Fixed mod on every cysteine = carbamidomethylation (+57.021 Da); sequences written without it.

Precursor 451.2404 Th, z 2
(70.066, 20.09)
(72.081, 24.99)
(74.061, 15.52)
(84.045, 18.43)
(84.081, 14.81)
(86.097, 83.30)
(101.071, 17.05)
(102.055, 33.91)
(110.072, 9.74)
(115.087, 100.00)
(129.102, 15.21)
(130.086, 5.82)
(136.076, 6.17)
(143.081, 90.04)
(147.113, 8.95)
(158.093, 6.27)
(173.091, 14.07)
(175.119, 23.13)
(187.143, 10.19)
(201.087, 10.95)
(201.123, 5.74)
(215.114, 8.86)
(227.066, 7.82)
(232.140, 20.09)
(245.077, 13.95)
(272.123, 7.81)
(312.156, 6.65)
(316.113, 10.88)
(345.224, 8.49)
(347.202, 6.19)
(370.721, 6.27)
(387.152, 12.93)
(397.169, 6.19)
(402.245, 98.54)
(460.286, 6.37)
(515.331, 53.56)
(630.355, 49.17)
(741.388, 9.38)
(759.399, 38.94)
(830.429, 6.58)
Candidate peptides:
1. AAEDIGLGR - 99%
Modifications: none; Theoretical neutral mass: 900.4665 Da; Cleavages seen: 8 of 8; Protein's organism: Pseudoramibacter alactolyticus; Order not fixed by the main ion series: none
Marked peaks:
(70.066, 20.09) = unassigned
(72.081, 24.99) = unassigned
(74.061, 15.52) = unassigned
(84.045, 18.43) = imm. E-H2O
(84.081, 14.81) = unassigned
(86.097, 83.30) = imm. L/I
(101.071, 17.05) = unassigned
(102.055, 33.91) = imm. E
(110.072, 9.74) = unassigned
(115.087, 100.00) = a2
(129.102, 15.21) = unassigned
(130.086, 5.82) = unassigned
(136.076, 6.17) = unassigned
(143.081, 90.04) = b2
(147.113, 8.95) = unassigned
(158.093, 6.27) = y1-NH3
(173.091, 14.07) = int AE-CO
(175.119, 23.13) = y1
(187.143, 10.19) = unassigned
(201.087, 10.95) = int AE
(201.123, 5.74) = unassigned
(215.114, 8.86) = y2-NH3
(227.066, 7.82) = int ED-H2O
(232.140, 20.09) = y2
(245.077, 13.95) = int ED
(272.123, 7.81) = b3
(312.156, 6.65) = unassigned
(316.113, 10.88) = int AED
(345.224, 8.49) = y3
(347.202, 6.19) = unassigned
(370.721, 6.27) = unassigned
(387.152, 12.93) = b4
(397.169, 6.19) = unassigned
(402.245, 98.54) = y4
(460.286, 6.37) = unassigned
(515.331, 53.56) = y5
(630.355, 49.17) = y6
(741.388, 9.38) = y7-H2O
(759.399, 38.94) = y7
(830.429, 6.58) = y8

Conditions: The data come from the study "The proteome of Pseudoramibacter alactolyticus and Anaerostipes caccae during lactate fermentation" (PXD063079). Species in the dataset: Anaerostipes caccae and Pseudoramibacter alactolyticus. Sample conditions: material: cells; time: mid-exponential phase. The peptides result from digestion with trypsin. The instrument in this experiment was Q Exactive; ions were fragmented by HCD.